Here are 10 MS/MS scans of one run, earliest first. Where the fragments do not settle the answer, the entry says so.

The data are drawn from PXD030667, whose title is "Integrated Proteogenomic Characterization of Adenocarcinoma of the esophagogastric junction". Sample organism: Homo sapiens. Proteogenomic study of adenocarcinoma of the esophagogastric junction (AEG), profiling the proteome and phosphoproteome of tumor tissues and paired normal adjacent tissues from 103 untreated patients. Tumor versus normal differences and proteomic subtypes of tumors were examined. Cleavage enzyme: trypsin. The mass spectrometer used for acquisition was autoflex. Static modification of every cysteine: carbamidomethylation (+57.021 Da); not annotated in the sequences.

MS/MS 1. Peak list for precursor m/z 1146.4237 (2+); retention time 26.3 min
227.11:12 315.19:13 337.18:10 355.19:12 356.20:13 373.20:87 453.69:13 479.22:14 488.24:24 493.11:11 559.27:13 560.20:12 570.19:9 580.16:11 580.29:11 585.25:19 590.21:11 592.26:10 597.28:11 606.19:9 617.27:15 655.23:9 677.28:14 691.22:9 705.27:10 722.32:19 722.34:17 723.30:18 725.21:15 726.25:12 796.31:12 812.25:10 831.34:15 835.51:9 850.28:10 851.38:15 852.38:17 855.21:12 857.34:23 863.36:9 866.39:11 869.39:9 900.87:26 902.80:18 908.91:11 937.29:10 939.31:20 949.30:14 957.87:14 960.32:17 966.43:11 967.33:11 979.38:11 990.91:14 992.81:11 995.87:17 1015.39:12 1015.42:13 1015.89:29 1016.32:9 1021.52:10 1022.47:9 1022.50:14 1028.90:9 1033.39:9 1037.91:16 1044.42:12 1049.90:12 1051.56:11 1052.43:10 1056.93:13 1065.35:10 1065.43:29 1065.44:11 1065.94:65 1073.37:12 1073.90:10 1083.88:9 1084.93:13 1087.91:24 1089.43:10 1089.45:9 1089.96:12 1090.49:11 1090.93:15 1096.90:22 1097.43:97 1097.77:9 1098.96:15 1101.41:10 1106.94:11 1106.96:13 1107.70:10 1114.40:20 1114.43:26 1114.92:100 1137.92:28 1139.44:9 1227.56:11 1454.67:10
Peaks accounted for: 373.20 [y3 +PEK], 488.24 [y4 +D], 559.27 [y5 +A], 722.34 [y6 +Y], 851.38 [y7 +E], 957.87 [y16++], 1015.39 [y17++ +D], 493.11 [b4], 580.16 [b5 +S], 902.80 [b15++], 960.32 [b16++ +D], 1073.37 [b18++ +PE], 355.19 [y3-H2O], 1090.49 [y10-H3PO4], 1227.56 [y11-H3PO4], 723.30 [y12-NH3++], 908.91 [y16-H3PO4++], 725.21 [b6-H2O], 812.25 [b7-H2O], 949.30 [b8-H2O], 1097.43 [prec-H3PO4++], 1137.92 [prec-NH3++], 852.38 [y7 M+1]
Putative peptide: M[+15.9949]DDDSYSHHS[+79.9663]GLEYADPEK, probability 80%; or M[+15.9949]DDDSYS[+79.9663]HHSGLEYADPEK, probability 15%
Protein match: Caveolin-2 (CAV2, P51636); Protein positions: 14-32; Measured neutral mass: 2290.833 Da

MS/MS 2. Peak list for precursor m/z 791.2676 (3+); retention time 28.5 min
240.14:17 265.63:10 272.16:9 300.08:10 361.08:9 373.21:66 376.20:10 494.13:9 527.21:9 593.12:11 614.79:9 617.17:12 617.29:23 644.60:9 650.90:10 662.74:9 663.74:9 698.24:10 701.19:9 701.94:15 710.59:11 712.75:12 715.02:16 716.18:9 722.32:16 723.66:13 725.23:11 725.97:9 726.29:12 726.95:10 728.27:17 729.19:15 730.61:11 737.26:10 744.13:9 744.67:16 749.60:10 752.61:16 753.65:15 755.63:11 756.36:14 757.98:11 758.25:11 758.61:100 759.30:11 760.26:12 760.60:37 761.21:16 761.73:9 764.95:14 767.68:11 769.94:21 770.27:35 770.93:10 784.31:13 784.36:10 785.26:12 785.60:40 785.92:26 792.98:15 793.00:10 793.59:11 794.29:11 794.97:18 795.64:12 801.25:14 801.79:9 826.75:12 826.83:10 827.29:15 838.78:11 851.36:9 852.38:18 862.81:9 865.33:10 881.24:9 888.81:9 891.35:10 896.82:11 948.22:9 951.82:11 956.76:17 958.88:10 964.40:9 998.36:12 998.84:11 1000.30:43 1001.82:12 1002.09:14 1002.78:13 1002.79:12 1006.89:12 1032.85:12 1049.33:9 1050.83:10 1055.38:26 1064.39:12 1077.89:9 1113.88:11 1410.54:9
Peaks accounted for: 373.21 [y3 +PEK], 722.32 [y6 +YAD], 851.36 [y7 +E], 896.82 [y14++], 1055.38 [y17++ +DDS], 761.21 [b12++], 1000.30 [b16++], 891.35 [y15-H3PO4++], 758.61 [prec-H3PO4+++], 785.26 [prec-H2O+++], 785.60 [prec-NH3+++]
Putative peptide: M[+15.9949]DDDSYS[+79.9663]HHS[+79.9663]GLEYADPEK, probability 50%; or M[+15.9949]DDDSY[+79.9663]SHHS[+79.9663]GLEYADPEK, probability 20%; or M[+15.9949]DDDS[+79.9663]YSHHS[+79.9663]GLEYADPEK, probability 10%
Measured neutral mass: 2370.781 Da

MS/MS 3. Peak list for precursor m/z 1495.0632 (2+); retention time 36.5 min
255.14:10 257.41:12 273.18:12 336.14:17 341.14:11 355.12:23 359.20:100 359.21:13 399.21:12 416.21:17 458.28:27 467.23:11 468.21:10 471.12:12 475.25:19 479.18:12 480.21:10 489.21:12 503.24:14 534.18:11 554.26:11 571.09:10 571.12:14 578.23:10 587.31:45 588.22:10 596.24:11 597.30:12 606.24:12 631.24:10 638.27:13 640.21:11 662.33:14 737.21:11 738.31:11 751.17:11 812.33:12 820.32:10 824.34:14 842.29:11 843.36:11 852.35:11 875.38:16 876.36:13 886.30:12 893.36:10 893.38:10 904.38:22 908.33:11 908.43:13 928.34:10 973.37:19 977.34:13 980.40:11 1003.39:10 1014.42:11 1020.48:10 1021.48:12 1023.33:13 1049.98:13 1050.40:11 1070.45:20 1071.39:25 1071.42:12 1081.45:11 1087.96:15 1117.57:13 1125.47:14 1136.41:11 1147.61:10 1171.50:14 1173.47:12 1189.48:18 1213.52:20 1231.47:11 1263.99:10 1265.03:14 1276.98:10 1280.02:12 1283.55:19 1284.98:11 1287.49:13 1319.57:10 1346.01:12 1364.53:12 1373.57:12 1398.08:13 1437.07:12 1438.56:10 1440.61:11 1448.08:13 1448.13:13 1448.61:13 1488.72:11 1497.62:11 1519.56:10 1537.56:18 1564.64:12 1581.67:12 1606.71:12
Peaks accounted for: 359.20 [y3 +SPR], 458.28 [y4 +V], 587.31 [y5 +E], 1071.39 [y9], 1287.49 [y11 +TD], 1537.56 [y13 +SY], 416.21 [b4], 503.24 [b5 +S], 893.38 [b9], 255.14 [y2-NH3], 1189.48 [y11-H3PO4], 1519.56 [y13-H2O], 1581.67 [y15-H3PO4], 1346.01 [y25-H3PO4++], 875.38 [b9-H2O], 876.36 [b9-NH3], 1125.47 [b11-H2O], 1283.55 [b13-H3PO4], 475.25 [a5]
Putative peptide: SISQSSTDSYSS[+79.9663]AASYTDSS[+79.9663]DDEVSPR, probability 15%; or SISQSSTDSYSS[+79.9663]AASYTDS[+79.9663]SDDEVSPR, probability 15%; or SISQSSTDSYS[+79.9663]SAASYTDSS[+79.9663]DDEVSPR, probability 10%; or SISQSSTDSYS[+79.9663]SAASYTDS[+79.9663]SDDEVSPR, probability 10%
Measured neutral mass: 2988.112 Da

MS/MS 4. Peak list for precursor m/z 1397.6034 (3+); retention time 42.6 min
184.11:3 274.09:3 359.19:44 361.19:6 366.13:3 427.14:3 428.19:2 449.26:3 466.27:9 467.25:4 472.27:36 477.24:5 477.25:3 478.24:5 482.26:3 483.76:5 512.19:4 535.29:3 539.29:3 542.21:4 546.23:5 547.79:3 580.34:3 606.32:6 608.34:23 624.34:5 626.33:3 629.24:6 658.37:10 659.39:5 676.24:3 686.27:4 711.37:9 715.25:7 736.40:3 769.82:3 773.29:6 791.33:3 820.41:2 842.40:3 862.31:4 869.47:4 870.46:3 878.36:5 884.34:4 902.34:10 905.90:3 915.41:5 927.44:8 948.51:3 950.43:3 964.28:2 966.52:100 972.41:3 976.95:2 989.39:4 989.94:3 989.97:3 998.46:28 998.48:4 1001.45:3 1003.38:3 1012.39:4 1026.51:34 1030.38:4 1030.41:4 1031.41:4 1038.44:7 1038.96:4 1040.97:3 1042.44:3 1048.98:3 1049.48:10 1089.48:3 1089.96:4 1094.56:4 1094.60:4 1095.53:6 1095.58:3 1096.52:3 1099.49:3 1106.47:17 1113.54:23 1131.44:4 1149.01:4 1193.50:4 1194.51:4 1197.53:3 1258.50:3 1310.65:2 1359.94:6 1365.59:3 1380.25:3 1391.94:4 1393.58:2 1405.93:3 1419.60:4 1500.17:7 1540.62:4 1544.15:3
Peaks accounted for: 359.19 [y3 +PDK], 472.27 [y4 +L], 658.37 [y6 +SV], 869.47 [y8 +PN], 966.52 [y9 +P], 483.76 [y9++], 1094.60 [y10 +Q], 547.79 [y10++], 1310.65 [y12 +SE], 998.46 [y19++], 1048.98 [y20++ +T], 466.27 [b5], 624.34 [b7 +SA], 711.37 [b8 +S], 927.44 [b10 +SE], 1026.51 [b11 +V], 1113.54 [b12 +S], 948.51 [y9-H2O], 539.29 [y10-NH3++], 905.90 [y17-NH3++], 989.94 [y19-NH3++], 535.29 [b6-H2O], 606.32 [b7-H2O], 1095.53 [b12-H2O], 1391.94 [prec-NH3+++], 482.26 [int. PTPVS], 542.21 [int. PAEED], 608.34 [int. PPNSVL], 629.24 [int. PAEEDS]
Putative peptide: APTPVSASSEVSPESQEDS[+79.9663]ETPAEEDSGSEQPPNSVLPDK, probability 25%; or APTPVSASSEVSPES[+79.9663]QEDSETPAEEDSGSEQPPNSVLPDK, probability 20%; or APTPVSASSEVS[+79.9663]PESQEDSETPAEEDSGSEQPPNSVLPDK, probability 15%; or APTPVSASSEVSPESQEDSET[+79.9663]PAEEDSGSEQPPNSVLPDK, probability 5%
Measured neutral mass: 4189.788 Da

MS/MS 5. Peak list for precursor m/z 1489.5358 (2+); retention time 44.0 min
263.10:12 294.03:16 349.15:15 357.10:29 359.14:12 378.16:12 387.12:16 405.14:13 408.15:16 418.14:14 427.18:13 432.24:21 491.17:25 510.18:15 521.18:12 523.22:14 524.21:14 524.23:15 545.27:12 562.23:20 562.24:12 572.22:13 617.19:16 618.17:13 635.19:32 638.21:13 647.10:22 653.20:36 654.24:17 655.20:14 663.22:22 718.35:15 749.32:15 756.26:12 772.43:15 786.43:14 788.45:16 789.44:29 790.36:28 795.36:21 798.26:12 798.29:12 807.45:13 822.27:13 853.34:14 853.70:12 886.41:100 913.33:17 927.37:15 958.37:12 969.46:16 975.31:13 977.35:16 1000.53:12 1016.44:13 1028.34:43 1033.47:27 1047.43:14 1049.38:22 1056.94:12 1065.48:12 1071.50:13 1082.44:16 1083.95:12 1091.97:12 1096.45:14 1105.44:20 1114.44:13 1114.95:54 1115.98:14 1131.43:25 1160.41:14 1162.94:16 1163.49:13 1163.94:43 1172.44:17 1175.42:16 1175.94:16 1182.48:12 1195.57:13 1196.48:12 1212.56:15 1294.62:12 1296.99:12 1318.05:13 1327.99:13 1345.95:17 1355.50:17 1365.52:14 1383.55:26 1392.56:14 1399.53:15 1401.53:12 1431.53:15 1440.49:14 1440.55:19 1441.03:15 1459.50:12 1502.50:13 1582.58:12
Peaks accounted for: 562.24 [y4], 886.41 [y7 +PQV], 1033.47 [y8 +M[+15.9949]], 653.20 [b6], 913.33 [b8 +PY], 1028.34 [b9 +D], 1175.42 [b10 +F], 408.15 [y3-NH3], 788.45 [y7-H3PO4], 969.46 [y8-CH4SO], 1016.44 [y8-NH3], 853.34 [y14-H3PO4++], 1114.44 [y18-H3PO4++], 1296.99 [y21-H3PO4++], 357.10 [b4-H2O], 635.19 [b6-H2O], 1440.55 [prec-H3PO4++], 491.17 [int. DPYD], 523.22 [int. PYDF]
Putative peptide: DGDSYDPYDFS[+79.9663]DTEEEM[+15.9949]PQVHT[+79.9663]PK, probability 50%; or DGDSYDPYDFSDT[+79.9663]EEEM[+15.9949]PQVHT[+79.9663]PK, probability 40%
Protein match: DNA replication licensing factor MCM3 (MCM3, P25205); Protein positions: 701-724; Measured neutral mass: 2977.057 Da

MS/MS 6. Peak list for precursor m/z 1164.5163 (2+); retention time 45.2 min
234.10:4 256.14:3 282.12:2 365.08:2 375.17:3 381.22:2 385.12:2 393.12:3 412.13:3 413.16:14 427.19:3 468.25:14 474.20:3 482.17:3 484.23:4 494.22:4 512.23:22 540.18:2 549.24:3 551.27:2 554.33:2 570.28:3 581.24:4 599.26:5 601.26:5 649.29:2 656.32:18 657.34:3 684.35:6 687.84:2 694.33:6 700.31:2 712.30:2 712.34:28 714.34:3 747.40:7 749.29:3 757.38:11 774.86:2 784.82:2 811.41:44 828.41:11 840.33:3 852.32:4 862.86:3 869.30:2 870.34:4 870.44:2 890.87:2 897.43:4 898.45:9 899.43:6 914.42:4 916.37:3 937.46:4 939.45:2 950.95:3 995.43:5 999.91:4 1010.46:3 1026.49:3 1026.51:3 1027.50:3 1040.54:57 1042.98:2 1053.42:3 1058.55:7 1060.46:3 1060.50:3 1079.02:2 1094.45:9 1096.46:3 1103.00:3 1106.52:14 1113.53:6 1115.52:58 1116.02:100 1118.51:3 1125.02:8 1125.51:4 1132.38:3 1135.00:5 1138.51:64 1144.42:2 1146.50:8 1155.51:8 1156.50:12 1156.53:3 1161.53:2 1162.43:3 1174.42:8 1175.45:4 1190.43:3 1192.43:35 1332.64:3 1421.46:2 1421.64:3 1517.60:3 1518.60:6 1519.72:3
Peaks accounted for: 468.25 [y4], 656.32 [y6 +ST], 757.38 [y7 +T], 828.41 [y8 +A], 995.43 [y9 +S[+79.9663]], 1517.60 [y15], 282.12 [b3 +HGS], 413.16 [b4 +M], 512.23 [b5 +V], 599.26 [b6 +S], 712.34 [b7 +L], 811.41 [b8 +V], 898.45 [b9 +S], 1026.51 [b11 +GA], 1113.53 [b12 +S], 551.27 [y5-H2O], 897.43 [y9-H3PO4], 1060.50 [y10-H3PO4], 494.22 [b5-H2O], 581.24 [b6-H2O], 694.33 [b7-H2O], 937.46 [b10-H2O], 484.23 [a5], 684.35 [a7], 870.44 [a9], 1115.52 [prec-H3PO4++], 1155.51 [prec-H2O++], 1116.02 [prec-H3PO4++ M+1]
Putative peptide: HGSMVSLVSGASGYS[+79.9663]ATSTSSFK, probability 95%
Precursor error: +1.7 ppm; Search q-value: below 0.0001; Protein match: Ceramide transfer protein (CERT1, Q9Y5P4); Protein positions: 130-152; Measured neutral mass: 2327.018 Da

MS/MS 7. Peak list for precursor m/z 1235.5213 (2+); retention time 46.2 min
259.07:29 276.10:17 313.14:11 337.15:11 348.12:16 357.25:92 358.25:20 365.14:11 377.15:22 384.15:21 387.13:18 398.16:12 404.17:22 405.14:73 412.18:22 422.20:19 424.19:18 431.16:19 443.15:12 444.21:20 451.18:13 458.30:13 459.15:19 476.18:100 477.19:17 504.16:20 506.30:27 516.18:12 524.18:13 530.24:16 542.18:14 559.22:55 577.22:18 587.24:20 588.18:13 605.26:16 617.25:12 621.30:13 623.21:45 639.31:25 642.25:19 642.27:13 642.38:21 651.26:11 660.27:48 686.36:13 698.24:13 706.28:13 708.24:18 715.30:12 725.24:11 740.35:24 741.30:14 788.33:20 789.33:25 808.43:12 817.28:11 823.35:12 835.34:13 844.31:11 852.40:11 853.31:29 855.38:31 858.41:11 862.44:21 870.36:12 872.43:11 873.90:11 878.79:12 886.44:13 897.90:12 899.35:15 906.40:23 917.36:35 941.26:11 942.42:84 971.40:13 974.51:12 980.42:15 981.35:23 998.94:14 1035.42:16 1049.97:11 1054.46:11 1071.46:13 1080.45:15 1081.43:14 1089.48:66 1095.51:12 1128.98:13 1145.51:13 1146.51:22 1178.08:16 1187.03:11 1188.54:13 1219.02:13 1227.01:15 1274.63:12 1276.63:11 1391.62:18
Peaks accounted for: 357.25 [y3 +PIK], 458.30 [y4 +T], 639.31 [y5 +T[+79.9663]], 740.35 [y6 +T], 855.38 [y7 +D], 942.42 [y8 +S], 1089.48 [y9 +F], 1188.54 [y10 +V], 873.90 [y15++], 276.10 [b2 +M[+15.9949]Q], 405.14 [b3 +E], 476.18 [b4 +A], 623.21 [b5 +M[+15.9949]], 981.35 [b8 +TQE], 1080.45 [b9 +V], 621.30 [y5-H2O], 642.38 [y6-H3PO4], 1071.46 [y9-H2O], 259.07 [b2-NH3], 387.13 [b3-H2O], 412.18 [b4-CH4SO], 459.15 [b4-NH3], 559.22 [b5-CH4SO], 660.27 [b6-CH4SO], 788.33 [b7-CH4SO], 917.36 [b8-CH4SO], 377.15 [a3], 1227.01 [prec-NH3++], 348.12 [int. EAM[+15.9949]], 444.21 [int. QEVS], 451.18 [int. FSDT]
Putative peptide: M[+15.9949]QEAM[+15.9949]TQEVSDVFSDTT[+79.9663]TPIK, probability 50%; or M[+15.9949]QEAM[+15.9949]TQEVSDVFSDTTT[+79.9663]PIK, probability 40%; or M[+15.9949]QEAM[+15.9949]TQEVSDVFSDT[+79.9663]TTPIK, probability 10%
Protein match: Vinculin (VCL, P18206); Protein positions: 587-607; Measured neutral mass: 2469.028 Da

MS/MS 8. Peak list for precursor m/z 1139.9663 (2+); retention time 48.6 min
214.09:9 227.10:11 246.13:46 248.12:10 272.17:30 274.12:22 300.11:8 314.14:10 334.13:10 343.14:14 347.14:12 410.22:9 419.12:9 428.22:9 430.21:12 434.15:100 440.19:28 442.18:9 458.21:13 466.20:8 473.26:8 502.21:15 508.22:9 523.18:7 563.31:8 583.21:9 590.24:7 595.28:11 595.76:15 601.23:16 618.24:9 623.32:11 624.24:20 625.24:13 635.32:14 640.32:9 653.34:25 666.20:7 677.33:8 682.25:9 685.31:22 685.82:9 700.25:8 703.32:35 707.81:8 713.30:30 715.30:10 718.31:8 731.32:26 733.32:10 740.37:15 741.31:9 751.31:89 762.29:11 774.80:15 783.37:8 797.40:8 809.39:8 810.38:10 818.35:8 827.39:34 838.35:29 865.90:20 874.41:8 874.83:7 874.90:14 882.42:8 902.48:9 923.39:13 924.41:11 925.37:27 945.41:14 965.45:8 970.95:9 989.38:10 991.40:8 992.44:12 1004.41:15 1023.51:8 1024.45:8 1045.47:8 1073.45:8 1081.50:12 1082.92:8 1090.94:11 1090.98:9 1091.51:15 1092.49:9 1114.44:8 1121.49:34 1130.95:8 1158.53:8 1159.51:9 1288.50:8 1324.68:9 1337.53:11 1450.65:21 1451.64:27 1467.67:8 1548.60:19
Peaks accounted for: 272.17 [y2 +PR], 751.31 [y6], 838.35 [y7 +S], 925.37 [y8 +S], 1024.45 [y9 +V], 1121.49 [y10 +P], 1288.50 [y11 +S[+79.9663]], 1548.60 [y13 +PY], 774.80 [y13++], 923.39 [y16++ +PSL], 274.12 [b2 +CI], 434.15 [b3 +C], 618.24 [b5 +PS], 731.32 [b6 +L], 428.22 [y4-H3PO4], 653.34 [y6-H3PO4], 740.37 [y7-H3PO4], 827.39 [y8-H3PO4], 1023.51 [y10-H3PO4], 595.76 [y11-H3PO4++], 1450.65 [y13-H3PO4], 874.41 [y16-H3PO4++], 713.30 [b6-H2O], 246.13 [a2], 590.24 [a5], 703.32 [a6], 1090.98 [prec-H3PO4++], 1130.95 [prec-H2O++], 874.90 [y16-H3PO4++ M+1]
Putative peptide: CICPSLPYS[+79.9663]PVSSPQSS[+79.9663]PR, probability 90%; or CICPSLPYS[+79.9663]PVSSPQS[+79.9663]SPR, probability 10%
Precursor error: -0.9 ppm; Protein match: Calcium/calmodulin-dependent protein kinase kinase 2 (CAMKK2, Q96RR4); Protein positions: 121-139; Measured neutral mass: 2277.918 Da

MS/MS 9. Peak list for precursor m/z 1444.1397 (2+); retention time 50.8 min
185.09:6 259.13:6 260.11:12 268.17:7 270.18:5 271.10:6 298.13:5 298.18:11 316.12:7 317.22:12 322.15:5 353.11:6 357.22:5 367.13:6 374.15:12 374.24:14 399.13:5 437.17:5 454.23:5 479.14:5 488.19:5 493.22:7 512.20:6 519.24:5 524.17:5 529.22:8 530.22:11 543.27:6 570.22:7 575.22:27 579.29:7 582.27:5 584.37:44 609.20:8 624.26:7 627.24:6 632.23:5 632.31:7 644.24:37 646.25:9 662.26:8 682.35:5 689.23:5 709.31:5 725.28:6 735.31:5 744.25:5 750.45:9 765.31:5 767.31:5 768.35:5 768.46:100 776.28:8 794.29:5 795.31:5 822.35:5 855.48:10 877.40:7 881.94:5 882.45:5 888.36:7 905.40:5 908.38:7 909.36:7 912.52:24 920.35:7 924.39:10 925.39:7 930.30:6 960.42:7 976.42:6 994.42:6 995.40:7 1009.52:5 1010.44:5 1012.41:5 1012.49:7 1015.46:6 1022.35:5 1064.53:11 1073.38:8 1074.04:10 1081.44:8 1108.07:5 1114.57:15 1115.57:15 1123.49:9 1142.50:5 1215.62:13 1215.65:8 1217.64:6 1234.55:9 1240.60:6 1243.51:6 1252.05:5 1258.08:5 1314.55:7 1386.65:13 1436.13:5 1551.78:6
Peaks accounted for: 317.22 [y3 +GIK], 374.24 [y4 +G], 584.37 [y6 +PL], 768.46 [y8 +PS], 855.48 [y9 +S], 912.52 [y10 +G], 1114.57 [y12 +SD], 1215.62 [y13 +T], 260.11 [b2 +MQ], 374.15 [b3 +N], 488.19 [b4 +N], 575.22 [b5 +S], 662.26 [b6 +S], 750.45 [y8-H2O], 1009.52 [y11-H2O], 1012.49 [y20-H2O++], 1064.53 [y22-H3PO4++], 644.24 [b6-H2O], 185.09 [int. SP], 268.17 [int. PLG], 298.18 [int. PSI], 316.12 [int. NNS], 1115.57 [y12 M+1]
Putative peptide: MQNNSSPSIS[+79.9663]PNTSFTSDGSPSPLGGIK, probability 50%; or MQNNSSPSISPNTS[+79.9663]FTSDGSPSPLGGIK, probability 20%; or MQNNSSPSISPNT[+79.9663]SFTSDGSPSPLGGIK, probability 10%; or MQNNSSPS[+79.9663]ISPNTSFTSDGSPSPLGGIK, probability 5%
Protein match: 5'-3' exoribonuclease 2 (XRN2, Q9H0D6); Protein positions: 466-493; Measured neutral mass: 2886.265 Da

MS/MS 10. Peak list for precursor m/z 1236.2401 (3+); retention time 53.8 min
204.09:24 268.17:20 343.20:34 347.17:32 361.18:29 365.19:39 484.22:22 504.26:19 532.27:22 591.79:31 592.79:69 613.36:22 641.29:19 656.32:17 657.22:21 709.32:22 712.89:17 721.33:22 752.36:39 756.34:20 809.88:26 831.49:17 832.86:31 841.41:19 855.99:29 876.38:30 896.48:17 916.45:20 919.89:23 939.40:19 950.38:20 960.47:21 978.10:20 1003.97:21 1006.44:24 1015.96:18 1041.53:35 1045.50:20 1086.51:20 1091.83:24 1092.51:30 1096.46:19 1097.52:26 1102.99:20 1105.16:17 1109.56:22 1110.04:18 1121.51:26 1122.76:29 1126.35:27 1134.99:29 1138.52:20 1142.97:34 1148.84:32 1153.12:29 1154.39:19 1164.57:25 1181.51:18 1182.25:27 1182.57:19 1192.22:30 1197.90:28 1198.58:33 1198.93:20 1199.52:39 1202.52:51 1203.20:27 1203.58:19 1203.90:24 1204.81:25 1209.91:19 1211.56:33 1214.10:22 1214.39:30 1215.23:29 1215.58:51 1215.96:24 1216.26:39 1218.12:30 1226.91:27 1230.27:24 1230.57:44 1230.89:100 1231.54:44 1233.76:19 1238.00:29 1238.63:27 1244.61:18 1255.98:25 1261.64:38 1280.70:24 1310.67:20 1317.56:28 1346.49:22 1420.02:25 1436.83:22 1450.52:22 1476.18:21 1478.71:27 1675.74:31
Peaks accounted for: 343.20 [y3 +PAR], 1182.57 [y12], 591.79 [y12++], 1310.67 [y13 +K], 1476.18 [y28++], 365.19 [b3 +HNL], 641.29 [b5 +FE], 756.34 [b6 +D], 1164.57 [y12-H2O], 1244.61 [y24-H2O++], 1214.10 [b22-H3PO4++], 1203.58 [prec-H3PO4+++], 1230.57 [prec-NH3+++]
Putative peptide: HNLFEDNM[+15.9949]ALPS[+79.9663]ESVSSLTDLKPPTGSNQASPAR, probability 20%; or HNLFEDNM[+15.9949]ALPSESVS[+79.9663]SLTDLKPPTGSNQASPAR, probability 10%; or HNLFEDNM[+15.9949]ALPSESVSS[+79.9663]LTDLKPPTGSNQASPAR, probability 10%; or HNLFEDNM[+15.9949]ALPSES[+79.9663]VSSLTDLKPPTGSNQASPAR, probability 10%
Measured neutral mass: 3705.698 Da